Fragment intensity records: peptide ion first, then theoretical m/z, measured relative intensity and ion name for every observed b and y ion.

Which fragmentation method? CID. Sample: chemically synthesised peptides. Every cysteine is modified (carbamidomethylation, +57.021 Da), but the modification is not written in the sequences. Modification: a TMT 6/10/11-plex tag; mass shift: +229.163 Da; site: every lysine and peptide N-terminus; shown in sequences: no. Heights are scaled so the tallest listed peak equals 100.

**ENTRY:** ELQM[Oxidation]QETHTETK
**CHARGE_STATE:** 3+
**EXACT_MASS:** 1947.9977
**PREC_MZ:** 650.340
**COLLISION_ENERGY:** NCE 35
peak_mz,Rel. Int.,Annotation
707.414,100,y4
606.366,60,y3
477.323,47,y2
600.355,40,b3
473.264,27,y6++
621.803,27,b8++
1004.492,27,b6
376.276,20,y1
422.740,20,y5++
672.327,20,b9++
736.848,20,b10++
844.473,20,y5
1105.540,20,b7
601.814,13,y8++
747.391,13,b4
787.372,13,b11++
239.165,7,y2++
359.213,7,b1
472.297,7,b2
875.449,7,b5
945.520,7,y6

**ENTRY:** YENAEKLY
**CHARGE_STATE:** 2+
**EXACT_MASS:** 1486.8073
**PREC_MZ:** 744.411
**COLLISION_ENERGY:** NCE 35
peak_mz,Rel. Int.,Annotation
653.874,100,b7++
597.332,48,b6++
836.399,22,b5
966.546,22,y6
652.423,21,y3
522.276,20,b2
1095.588,15,y7
393.234,10,b1
636.319,10,b3
852.503,10,y5
707.356,9,b4
781.466,8,y4

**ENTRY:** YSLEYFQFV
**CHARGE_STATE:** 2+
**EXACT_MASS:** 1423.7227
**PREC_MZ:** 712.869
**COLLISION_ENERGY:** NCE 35
peak_mz,Rel. Int.,Annotation
1160.583,100,b7
703.345,55,y5
885.456,50,b5
1032.504,35,y8
265.155,30,y2
722.392,25,b4
393.234,15,b1
540.282,15,y4
593.350,5,b3